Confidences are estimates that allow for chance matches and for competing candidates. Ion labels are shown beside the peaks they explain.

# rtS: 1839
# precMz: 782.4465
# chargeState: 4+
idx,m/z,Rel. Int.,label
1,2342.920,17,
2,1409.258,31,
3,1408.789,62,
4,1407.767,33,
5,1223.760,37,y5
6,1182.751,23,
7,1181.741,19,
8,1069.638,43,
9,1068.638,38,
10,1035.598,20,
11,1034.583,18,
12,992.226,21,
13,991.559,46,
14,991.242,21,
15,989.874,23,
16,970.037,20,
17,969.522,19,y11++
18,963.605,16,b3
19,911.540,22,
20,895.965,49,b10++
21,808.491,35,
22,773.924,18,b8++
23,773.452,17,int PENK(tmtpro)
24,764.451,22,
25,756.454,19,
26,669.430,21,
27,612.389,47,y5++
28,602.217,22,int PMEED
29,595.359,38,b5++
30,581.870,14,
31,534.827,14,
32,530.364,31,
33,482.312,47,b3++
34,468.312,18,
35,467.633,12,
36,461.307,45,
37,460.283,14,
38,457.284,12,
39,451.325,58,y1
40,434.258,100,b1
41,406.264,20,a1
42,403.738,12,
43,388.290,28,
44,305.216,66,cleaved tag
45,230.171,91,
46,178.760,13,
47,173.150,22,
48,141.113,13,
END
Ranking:
1) (tmtpro)-EPK(tmtpro)PEPMEEDLPENK(tmtpro)K(tmtpro) (prob. 0.90)
Modifications: a TMTpro tag on the N-terminus, a TMTpro tag on K3, a TMTpro tag on K15 and a TMTpro tag on K16 | Molecular formula: C114[13C]28H232N24[15N]8O42S | Calculated mass: 3125.7425 Da | Share of listed intensity explained: 38% | Backbone bonds with an ion: 7 of 15 | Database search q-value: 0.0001 | From protein: Stress-induced-phosphoprotein 1 (Stip1, Q60864) | Residues: 208-223 | Precursor neutral mass: 3125.757 Da | Stretches of unproven order: P2-K3, P4-E5, P6-E8, E9-D10, P12-K15

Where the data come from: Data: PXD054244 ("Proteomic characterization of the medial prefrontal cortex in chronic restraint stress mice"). The sample was taken from Mus musculus. Recorded for this sample: material: medial prefrontal cortex. Digestion: trypsin. MS instrument: Orbitrap Fusion Lumos.